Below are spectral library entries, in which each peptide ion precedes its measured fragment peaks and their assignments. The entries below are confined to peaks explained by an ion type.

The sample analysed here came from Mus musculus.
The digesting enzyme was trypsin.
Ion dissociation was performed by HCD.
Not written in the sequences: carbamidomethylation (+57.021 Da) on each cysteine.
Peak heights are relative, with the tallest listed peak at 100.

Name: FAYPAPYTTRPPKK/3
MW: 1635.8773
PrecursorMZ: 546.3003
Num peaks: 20
120.081 66 imm(F)
129.102 53 y1-H2O
130.086 19 y1-NH3
136.076 100 imm(Y)
147.112 38 y1
191.118 37 a2
219.112 37 b2
332.160 9 internal AYP
419.243 6 y11^3
469.312 6 y4
535.317 11 y9-H2O^2
544.316 75 y9^2
579.838 17 y10^2
619.314 5 internal PYTTR
628.362 28 y11^2
709.889 11 y12^2
827.512 19 y7
990.563 11 y8
1087.620 31 y9
1158.653 7 y10
Certainty: 99%

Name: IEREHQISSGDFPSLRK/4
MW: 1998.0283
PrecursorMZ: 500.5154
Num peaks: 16
147.113 51 y1
200.140 13 y3-NH3^2
300.696 53 y5^2
374.229 16 y6^2
397.201 52 b6^2
453.742 18 b7^2
497.258 19 b8^2
503.331 69 y4
547.289 13 y10^2
569.291 10 b10^2
600.384 100 y5
618.285 21 b11-NH3^2
626.800 100 b11^2
665.337 34 b5
793.393 25 b6
906.478 11 b7
Certainty: 99%

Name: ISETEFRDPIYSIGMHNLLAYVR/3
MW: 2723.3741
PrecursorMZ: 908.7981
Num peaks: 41
201.123 21 b2
228.134 14 internal NL
249.122 19 internal EF-CO
277.118 18 internal EF
312.155 14 b3-H2O
437.250 14 y3
493.282 51 y8^2
508.289 25 y4
587.307 29 y10^2
621.374 39 y5
643.852 17 y11^2
687.364 17 y12^2
710.836 13 b12-H2O^2
711.335 14 b12-NH3^2
734.463 27 y6
768.899 13 y13^2
769.397 18 y13^2 isotope
848.501 86 y7
873.958 22 y15^2
902.793 17 p-H2O^3
903.129 37 p-NH3^3
978.454 52 b8
985.556 71 y8
995.986 22 b17^2
1052.512 25 b18^2
1074.542 14 y18-NH3^2
1075.499 22 b9
1116.596 28 y9
1135.561 14 b20-H2O^2
1144.562 18 b20^2
1160.586 14 a10
1173.622 100 y10
1188.585 40 b10
1262.621 15 y21^2
1306.151 14 y22^2
1373.750 27 y12
1420.661 15 b12-H2O
1438.677 30 b12
1551.754 17 b13
1608.781 17 b14
1739.841 26 b15
Certainty: 99%

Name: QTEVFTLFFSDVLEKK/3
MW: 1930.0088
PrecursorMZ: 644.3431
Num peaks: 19
147.113 50 y1
212.103 18 b2-H2O
213.086 32 b2-NH3
230.114 18 b2
275.207 29 y2
342.129 28 b3-NH3
474.265 28 y8-H2O^2
483.266 20 y8^2
517.334 18 y4
556.802 17 y9^2
613.338 19 y10^2
688.325 41 b6-H2O
731.425 34 y6
801.415 35 b7-H2O
818.460 99 y7
947.528 93 y8-H2O
965.520 100 y8
1112.594 79 y9
1225.676 18 y10
Certainty: 99%

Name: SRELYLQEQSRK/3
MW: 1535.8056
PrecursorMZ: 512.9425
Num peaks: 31
129.102 71 y1-H2O
130.086 24 y1-NH3
136.076 52 imm(Y)
147.113 37 y1
240.096 5 internal QE-H2O
242.149 4 internal LQ
244.138 4 b2
258.109 6 internal QE
286.185 17 y2-NH3
373.179 6 b3
379.200 8 y6-H2O^2
379.693 7 y6-NH3^2
381.711 5 b6^2
388.202 6 y6^2
390.244 11 y3
444.746 7 y7^2
486.267 42 b4
507.269 8 p-NH3^3
518.305 29 y4
621.331 12 a5
629.332 6 y5-H2O
631.322 4 b5-H2O
647.346 53 y5
649.330 100 b5
734.413 11 a6
757.383 4 y6-H2O
758.380 26 y6-NH3
762.413 36 b6
775.404 44 y6
888.480 5 y7
890.467 8 b7
Certainty: 99%

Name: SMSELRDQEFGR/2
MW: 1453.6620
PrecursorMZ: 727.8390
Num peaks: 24
101.071 15 imm(Q)
112.087 14 imm(R-NH3)
120.080 39 imm(F)
157.108 10 y1-H2O
158.092 11 y1-NH3
175.119 100 y1
191.084 41 a2
215.115 17 y2-NH3
219.080 21 b2
232.139 15 y2
362.182 11 y3-NH3
379.208 50 y3
510.764 48 y8^2
636.308 58 y5
704.332 10 b6
718.842 50 p-H2O^2
719.335 42 p-NH3^2
751.329 23 y6
819.359 42 b7
890.410 22 y7-NH3
1003.492 18 y8-NH3
1048.462 11 a9
1076.451 36 b9
1219.552 18 y10-NH3
Certainty: 99%